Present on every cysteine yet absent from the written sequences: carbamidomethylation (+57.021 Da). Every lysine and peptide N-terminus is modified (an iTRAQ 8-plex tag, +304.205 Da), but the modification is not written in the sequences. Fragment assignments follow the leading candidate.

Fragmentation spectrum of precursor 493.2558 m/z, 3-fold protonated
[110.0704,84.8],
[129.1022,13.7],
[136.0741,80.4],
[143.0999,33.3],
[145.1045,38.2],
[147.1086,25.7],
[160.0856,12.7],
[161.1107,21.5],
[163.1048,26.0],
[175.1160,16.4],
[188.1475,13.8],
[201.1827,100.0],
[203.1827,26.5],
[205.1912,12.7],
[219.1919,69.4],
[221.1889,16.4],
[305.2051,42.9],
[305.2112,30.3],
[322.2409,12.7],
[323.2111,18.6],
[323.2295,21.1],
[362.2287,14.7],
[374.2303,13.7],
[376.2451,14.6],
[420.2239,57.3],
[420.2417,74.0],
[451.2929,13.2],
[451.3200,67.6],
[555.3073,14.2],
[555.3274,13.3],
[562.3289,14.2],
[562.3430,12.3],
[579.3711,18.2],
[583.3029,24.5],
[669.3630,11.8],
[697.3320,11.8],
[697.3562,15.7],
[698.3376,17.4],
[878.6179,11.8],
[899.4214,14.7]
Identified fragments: 451.3200 is y1 +K, 579.3711 is y2 +Q, 420.2417 is b1 +D, 583.3029 is b2 +Y, 697.3562 is b3 +N, 899.4214 is b5 +SD, 562.3430 is y2-NH3, 555.3073 is a2, 669.3630 is a3, 136.0741 is imm. Y, 305.2112 is whole tag
Best match: DYNSDQK
Match confidence: 98%
PTMs: only the fixed ones | Monoisotopic mass: 1476.7670 Da | Cleavages seen: 5 of 6 | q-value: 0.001 | Order not fixed by the main ion series: S4-D5

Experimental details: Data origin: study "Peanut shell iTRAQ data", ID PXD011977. This sample is of Arachis hypogaea origin. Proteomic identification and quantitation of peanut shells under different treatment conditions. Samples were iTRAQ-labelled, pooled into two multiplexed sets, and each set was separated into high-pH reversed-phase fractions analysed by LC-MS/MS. Sample details: run type: fraction series; material: shell; extract: high-pH reversed-phase peptide fraction; itraq channels: mixed treatment conditions. Protease: trypsin. Instrument for these spectra: TripleTOF 5600.